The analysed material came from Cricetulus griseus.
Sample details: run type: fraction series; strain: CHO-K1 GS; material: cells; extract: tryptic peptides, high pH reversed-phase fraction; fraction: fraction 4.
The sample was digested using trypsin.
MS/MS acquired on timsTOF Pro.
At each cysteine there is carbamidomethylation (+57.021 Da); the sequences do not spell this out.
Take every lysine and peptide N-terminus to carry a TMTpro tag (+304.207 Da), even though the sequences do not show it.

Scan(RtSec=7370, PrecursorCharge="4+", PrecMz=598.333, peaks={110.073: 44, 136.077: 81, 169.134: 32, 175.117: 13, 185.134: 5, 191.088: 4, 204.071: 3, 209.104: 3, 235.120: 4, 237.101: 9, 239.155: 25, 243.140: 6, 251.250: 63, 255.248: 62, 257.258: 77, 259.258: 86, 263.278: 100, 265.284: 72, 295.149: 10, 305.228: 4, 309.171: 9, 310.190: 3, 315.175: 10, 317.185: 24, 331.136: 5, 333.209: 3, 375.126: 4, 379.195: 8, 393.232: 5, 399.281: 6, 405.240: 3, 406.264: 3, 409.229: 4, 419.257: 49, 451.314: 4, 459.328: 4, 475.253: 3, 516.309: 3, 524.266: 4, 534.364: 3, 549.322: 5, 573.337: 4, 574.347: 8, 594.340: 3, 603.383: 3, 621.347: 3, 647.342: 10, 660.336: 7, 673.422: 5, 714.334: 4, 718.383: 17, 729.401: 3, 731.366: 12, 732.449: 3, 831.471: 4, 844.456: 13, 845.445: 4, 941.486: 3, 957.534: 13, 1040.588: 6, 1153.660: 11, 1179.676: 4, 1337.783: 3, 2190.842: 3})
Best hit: NPMALYGSVPVLLAHNPHR (near certain)
Formula: C102[13C]7H173N29[15N]2O27S
Monoisotopic mass: 2389.3013 Da
Intensity explained: 29%
Cleavage: one end was not made by the enzyme
Order taken from the database: Y6-V9, P10-V11, H15-N16, P17-H18
Fragment ions: 175.12 (y1 +R) | 409.23 (y3 +PH) | 660.34 (y5 +HN) | 731.37 (y6 +A) | 844.46 (y7 +L) | 957.53 (y8 +L) | 1153.66 (y10 +PV) | 419.26 (b1 +N) | 516.31 (b2 +P) | 647.34 (b3 +M) | 718.38 (b4 +A) | 831.47 (b5 +L) | 295.15 (y2-NH3) | 714.33 (y6-NH3) | 110.07 (imm(H)) | 136.08 (imm(Y))